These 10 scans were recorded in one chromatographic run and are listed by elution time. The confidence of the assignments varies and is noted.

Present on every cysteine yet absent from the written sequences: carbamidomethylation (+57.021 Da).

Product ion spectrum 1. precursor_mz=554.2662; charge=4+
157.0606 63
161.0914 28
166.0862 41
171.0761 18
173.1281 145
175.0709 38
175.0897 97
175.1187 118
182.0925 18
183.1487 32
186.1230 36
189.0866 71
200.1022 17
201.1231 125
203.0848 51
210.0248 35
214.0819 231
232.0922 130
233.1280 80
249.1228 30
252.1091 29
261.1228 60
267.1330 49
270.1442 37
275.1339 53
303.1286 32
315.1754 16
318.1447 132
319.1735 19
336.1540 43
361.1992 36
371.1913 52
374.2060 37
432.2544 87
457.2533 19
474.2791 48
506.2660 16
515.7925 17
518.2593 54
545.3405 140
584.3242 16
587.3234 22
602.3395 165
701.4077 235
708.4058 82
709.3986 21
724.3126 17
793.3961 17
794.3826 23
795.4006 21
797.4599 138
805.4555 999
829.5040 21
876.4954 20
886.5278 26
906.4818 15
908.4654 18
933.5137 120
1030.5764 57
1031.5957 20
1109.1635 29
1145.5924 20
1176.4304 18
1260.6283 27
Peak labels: 175.1187 y1 +R | 361.1992 y2 +W | 474.2791 y3 +I | 602.3395 y4 +Q | 701.4077 y5 +V | 829.5040 y6 +K | 886.5278 y7 +G | 1030.5764 y9 +GS | 515.7925 y9²⁺ | 1145.5924 y10 +D | 1260.6283 y11 +D | 203.0848 b2 +AM | 724.3126 b7 | 457.2533 y3-NH3 | 794.3826 y14-NH3²⁺ | 175.0897 a2
Proposed sequence: AMAAQHNMVDDGSGKVQIWR (99%)
Theoretical neutral mass: 2213.0470 Da | Precursor mass error: -5.1 ppm | Matched intensity: 22% | Cleavages seen: 12 of 19

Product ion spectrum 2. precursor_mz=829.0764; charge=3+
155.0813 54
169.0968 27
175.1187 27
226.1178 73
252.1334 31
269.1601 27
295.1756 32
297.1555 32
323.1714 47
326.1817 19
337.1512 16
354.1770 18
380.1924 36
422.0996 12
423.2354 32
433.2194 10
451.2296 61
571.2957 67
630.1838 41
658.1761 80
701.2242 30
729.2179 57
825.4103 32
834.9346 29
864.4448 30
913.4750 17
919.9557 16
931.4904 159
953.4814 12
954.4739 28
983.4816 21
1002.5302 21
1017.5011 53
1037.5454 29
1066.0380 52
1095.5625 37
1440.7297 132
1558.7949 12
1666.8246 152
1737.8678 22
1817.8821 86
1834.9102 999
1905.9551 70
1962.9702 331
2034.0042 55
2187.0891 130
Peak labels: 175.1187 y1 +R | 1440.7297 y14 | 1666.8246 y16 +PE | 1737.8678 y17 +A | 1834.9102 y18 +P | 1905.9551 y19 +A | 953.4814 y19²⁺ | 1962.9702 y20 +G | 2034.0042 y21 +A | 1017.5011 y21²⁺ | 1066.0380 y22²⁺ +P | 1037.5454 y9-NH3 | 825.4103 y16-NH3²⁺ | 1817.8821 y18-NH3 | 337.1512 b4-H2O | 155.0813 internal PG | 169.0968 internal AP | 226.1178 internal APG | 252.1334 internal PGP | 297.1555 internal PAGA | 323.1714 internal APGP | 380.1924 internal QGPP | 451.2296 internal PGPAGA
Proposed sequence: [Acetyl]-SAPGPAGAPAPEGGSQGPPNLTSNRR (90%)
Theoretical neutral mass: 2484.2106 Da | Precursor mass error: -1.3 ppm | Matched intensity: 72% | Cleavages seen: 9 of 25

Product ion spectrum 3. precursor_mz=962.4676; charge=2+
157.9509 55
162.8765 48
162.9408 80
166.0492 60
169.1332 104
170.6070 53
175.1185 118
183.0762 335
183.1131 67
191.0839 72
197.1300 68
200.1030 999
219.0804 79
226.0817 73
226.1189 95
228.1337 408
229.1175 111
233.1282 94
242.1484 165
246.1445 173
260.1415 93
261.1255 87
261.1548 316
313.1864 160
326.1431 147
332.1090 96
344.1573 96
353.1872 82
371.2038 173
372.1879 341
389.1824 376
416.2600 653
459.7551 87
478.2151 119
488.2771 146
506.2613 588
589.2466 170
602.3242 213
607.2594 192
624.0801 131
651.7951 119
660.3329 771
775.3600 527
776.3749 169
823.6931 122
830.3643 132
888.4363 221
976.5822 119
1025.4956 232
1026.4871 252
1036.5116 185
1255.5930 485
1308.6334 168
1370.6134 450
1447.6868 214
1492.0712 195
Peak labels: 175.1185 y1 +R | 416.2600 y3 +IQ | 660.3329 y5 +ED | 775.3600 y6 +D | 888.4363 y7 +I | 1025.4956 y8 +H | 1255.5930 y10 +TE | 1370.6134 y11 +D | 200.1030 b2 +AQ | 313.1864 b3 +I | 1036.5116 b9 | 183.0762 b2-NH3 | 229.1175 internal LD | 242.1484 internal QI
Proposed sequence: AQIQLDTEHIDEDIQR (90%)
Theoretical neutral mass: 1922.9334 Da | Precursor mass error: -6.6 ppm | Matched intensity: 46% | Cleavages seen: 10 of 15

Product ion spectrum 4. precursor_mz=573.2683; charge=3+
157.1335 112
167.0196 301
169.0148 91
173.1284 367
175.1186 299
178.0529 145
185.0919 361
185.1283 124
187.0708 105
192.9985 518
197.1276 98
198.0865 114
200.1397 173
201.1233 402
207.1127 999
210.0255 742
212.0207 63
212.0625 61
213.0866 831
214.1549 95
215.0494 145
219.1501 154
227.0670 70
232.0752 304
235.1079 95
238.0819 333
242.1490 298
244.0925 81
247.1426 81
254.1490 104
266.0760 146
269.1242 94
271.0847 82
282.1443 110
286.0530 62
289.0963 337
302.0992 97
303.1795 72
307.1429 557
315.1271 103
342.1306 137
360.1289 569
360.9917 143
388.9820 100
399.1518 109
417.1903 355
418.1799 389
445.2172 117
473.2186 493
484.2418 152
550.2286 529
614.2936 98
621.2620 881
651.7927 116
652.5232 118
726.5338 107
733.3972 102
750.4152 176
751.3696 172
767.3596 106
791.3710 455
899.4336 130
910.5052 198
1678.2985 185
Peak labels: 307.1429 y2 +CK | 550.2286 y4 +DQ | 621.2620 y5 +A | 791.3710 y7 +GL | 232.0752 b2 +AC | 473.2186 b4 +QL | 417.1903 y3-H2O | 418.1799 y3-NH3 | 242.1490 internal GLA | 302.0992 internal DEG | 315.1271 internal ADQ | 342.1306 internal PDE | 399.1518 internal PDEG
Proposed sequence: ACQLIPDEGLADQCK (99%)
Theoretical neutral mass: 1716.7811 Da | Precursor mass error: +1.1 ppm | Matched intensity: 31% | Cleavages seen: 6 of 14

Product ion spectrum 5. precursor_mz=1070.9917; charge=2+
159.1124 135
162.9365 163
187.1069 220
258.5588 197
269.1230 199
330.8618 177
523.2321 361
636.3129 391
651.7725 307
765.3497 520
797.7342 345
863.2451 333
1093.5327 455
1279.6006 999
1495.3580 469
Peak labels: 523.2321 y4 | 636.3129 y5 +L | 765.3497 y6 +E | 1093.5327 y9 +TNL | 1279.6006 y10 +W | 187.1069 b2 +SV | 159.1124 a2
Proposed sequence: SVTCQGTQWTNLELSCTR (90%)
Theoretical neutral mass: 2139.9677 Da | Precursor mass error: +0.5 ppm | Matched intensity: 58% | Cleavages seen: 6 of 17

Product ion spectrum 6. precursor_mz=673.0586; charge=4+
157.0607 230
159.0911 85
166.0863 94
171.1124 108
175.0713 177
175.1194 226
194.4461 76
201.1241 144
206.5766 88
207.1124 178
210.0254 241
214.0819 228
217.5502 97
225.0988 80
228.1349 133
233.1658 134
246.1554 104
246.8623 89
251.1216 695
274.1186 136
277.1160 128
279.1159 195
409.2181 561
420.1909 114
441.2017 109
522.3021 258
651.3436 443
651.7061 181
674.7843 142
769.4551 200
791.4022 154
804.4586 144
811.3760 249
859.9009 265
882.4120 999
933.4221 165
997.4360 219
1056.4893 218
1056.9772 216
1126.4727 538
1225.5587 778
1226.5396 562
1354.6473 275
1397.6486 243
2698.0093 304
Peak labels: 175.1194 y1 +R | 246.1554 y2 +A | 409.2181 y3 +Y | 522.3021 y4 +I | 651.3436 y5 +E | 811.3760 y6 +C | 882.4120 y7 +A | 997.4360 y8 +D | 1126.4727 y9 +E | 1225.5587 y10 +V | 859.9009 y15²⁺ | 933.4221 y16²⁺ +F | 175.0713 b2 +SS | 157.0607 b2-H2O | 214.0819 b3-H2O | 171.1124 internal LG | 228.1349 internal LGG | 251.1216 internal MF-CO | 279.1159 internal MF
Proposed sequence: SSGSFLGGMFGGNHKVEDACEIYAR (99%)
Theoretical neutral mass: 2688.2061 Da | Precursor mass error: -0.3 ppm | Matched intensity: 60% | Cleavages seen: 13 of 24

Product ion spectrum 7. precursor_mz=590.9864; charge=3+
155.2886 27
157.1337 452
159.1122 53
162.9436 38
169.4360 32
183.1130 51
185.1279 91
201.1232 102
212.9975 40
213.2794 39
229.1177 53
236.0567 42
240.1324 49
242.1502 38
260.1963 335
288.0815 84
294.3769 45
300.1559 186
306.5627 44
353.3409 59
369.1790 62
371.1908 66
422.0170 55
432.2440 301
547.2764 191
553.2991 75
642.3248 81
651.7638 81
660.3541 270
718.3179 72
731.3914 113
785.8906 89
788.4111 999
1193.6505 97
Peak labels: 260.1963 y2 +LK | 432.2440 y4 +GD | 547.2764 y5 +D | 660.3541 y6 +L | 731.3914 y7 +A | 788.4111 y8 +G | 185.1279 b2 +AI | 371.1908 b4 +EG | 553.2991 b6-H2O | 157.1337 a2 | 183.1130 internal LS-H2O | 201.1232 internal LS | 229.1177 internal VE | 242.1502 internal ALG | 288.0815 internal DGD | 300.1559 internal IEG
Proposed sequence: AIEGLSVEALGALDGDLK (90%)
Theoretical neutral mass: 1769.9411 Da | Precursor mass error: -2.1 ppm | Matched intensity: 77% | Cleavages seen: 8 of 17

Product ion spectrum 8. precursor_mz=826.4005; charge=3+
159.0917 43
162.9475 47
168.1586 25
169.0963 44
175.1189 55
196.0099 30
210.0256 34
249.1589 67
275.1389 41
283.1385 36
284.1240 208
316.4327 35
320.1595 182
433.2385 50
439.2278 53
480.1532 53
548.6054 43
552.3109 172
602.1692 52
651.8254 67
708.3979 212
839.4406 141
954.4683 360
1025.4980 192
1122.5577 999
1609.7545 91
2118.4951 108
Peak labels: 175.1189 y1 +R | 439.2278 y3 +YT | 552.3109 y4 +I | 708.3979 y6 +GV | 839.4406 y7 +M | 954.4683 y8 +D | 1025.4980 y9 +A | 1122.5577 y10 +P | 320.1595 b3 +GVY | 433.2385 b4 +I | 169.0963 internal PA | 284.1240 internal PAD | 480.1532 internal CGFD
Proposed sequence: GVYIVGSCGFDSIPADMGVIYTR (90%)
Theoretical neutral mass: 2476.1767 Da | Precursor mass error: +1.2 ppm | Matched intensity: 79% | Cleavages seen: 10 of 22

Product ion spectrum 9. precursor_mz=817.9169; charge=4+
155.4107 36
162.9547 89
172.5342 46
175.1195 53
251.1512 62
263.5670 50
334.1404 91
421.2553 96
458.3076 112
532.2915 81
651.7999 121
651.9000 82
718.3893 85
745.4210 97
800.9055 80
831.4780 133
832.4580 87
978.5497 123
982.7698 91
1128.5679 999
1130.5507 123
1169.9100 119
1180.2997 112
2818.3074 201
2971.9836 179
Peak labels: 175.1195 y1 +R | 458.3076 y4 +AVL | 745.4210 y7 +TAD | 1128.5679 y11 | 251.1512 b2 +HL | 421.2553 b4 +GI | 718.3893 b7 +PEA | 831.4780 b8 +I | 978.5497 b9 +F | 334.1404 internal DAF
Proposed sequence: HLGIPEAIFVEDVDAFMKQPGNDTADAVLR (90%)
Theoretical neutral mass: 3267.6234 Da | Precursor mass error: +4.6 ppm | Matched intensity: 55% | Cleavages seen: 9 of 29

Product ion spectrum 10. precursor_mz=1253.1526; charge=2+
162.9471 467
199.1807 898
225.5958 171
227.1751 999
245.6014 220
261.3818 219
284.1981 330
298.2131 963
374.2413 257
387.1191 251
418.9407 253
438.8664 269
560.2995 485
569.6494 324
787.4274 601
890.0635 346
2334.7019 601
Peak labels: 374.2413 y3 +LNK | 560.2995 y5 +GE | 787.4274 y8 +GGI | 227.1751 b2 +LI | 298.2131 b3 +A | 199.1807 a2 | 284.1981 internal IAV
Proposed sequence: LIAVIGDEDTCTGFLLGGIGELNK (60%); alternatively anything else (40%)

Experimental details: The study asks how the proteome of the anoxia-tolerant crucian carp responds to anoxia and reoxygenation. Brain, heart and liver from fish kept in normoxia, five days of anoxia, or five days of anoxia plus one day of reoxygenation (six fish per group) were analysed by label-free proteomics. Peptides were produced with trypsin as the protease. The measurements were made on Q Exactive.